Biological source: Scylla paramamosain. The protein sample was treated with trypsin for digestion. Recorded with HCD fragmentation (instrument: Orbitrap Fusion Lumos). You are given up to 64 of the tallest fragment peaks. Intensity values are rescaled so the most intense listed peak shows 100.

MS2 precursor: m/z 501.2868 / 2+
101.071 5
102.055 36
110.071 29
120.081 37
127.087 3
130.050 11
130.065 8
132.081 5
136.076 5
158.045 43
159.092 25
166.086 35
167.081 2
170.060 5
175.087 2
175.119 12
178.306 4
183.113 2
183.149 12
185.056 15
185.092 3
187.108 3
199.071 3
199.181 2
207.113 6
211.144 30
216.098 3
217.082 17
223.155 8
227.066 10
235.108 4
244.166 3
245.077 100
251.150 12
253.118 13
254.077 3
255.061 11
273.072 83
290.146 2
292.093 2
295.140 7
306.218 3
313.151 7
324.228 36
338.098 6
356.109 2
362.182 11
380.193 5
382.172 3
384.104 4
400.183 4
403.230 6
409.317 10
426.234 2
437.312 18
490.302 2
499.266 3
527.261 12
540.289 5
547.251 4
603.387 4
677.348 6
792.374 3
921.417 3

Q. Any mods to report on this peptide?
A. No.

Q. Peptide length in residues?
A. 9 amino acid residues.

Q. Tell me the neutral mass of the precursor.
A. 1000.559 Da, which is the difference m/z − 1.00728 multiplied by 2.

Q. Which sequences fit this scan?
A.
#1 IPIIPSQSF [0.99]

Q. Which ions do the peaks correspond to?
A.
- y1, 166.086
- y2, 253.118
- b2, 211.144
- b3, 324.228
- b4, 437.312
- y2-H2O, 235.108
- y5-H2O, 547.251
- b3-H2O, 306.218
- b6-H2O, 603.387
- a2, 183.149
- a4, 409.317
- int(PSQ-H2O), 295.140
- int(PSQ), 313.151
- int(PSQS), 400.183
- int(IPSQ), 426.234
- immonium Q, 101.071
- immonium F, 120.081

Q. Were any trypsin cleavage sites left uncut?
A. No missed sites.

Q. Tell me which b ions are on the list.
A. b2, b3 and b4.

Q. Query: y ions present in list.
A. y1 and y2.

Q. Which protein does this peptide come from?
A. glutamate dehydrogenase [NAD(P)(+)] (GDH, A0A0B5CZE6), residues 480 to 488; the same sequence is also encoded elsewhere (other genes: 2).